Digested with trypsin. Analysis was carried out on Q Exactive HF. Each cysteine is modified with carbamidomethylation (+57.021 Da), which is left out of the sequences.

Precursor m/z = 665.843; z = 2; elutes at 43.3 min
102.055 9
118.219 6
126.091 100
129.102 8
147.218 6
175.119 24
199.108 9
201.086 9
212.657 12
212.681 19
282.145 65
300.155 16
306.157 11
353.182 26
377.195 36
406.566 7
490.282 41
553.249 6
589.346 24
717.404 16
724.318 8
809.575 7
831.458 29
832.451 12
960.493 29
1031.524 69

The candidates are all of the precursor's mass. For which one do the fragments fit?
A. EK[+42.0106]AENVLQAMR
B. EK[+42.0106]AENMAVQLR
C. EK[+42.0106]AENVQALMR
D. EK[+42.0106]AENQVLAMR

Result: D, EK[+42.0106]AENQVLAMR.

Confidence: 99%
Assignments:
126.091 → immonium K(ac)-17
1031.524 → y9
282.145 → b2-18
490.282 → y4
377.195 → y3
831.458 → y7
960.493 → y8
353.182 → b3-18
175.119 → y1
589.346 → y5
300.155 → b2
717.404 → y6
306.157 → y2
102.055 → a1
201.086 → int(AE)
724.318 → b6-18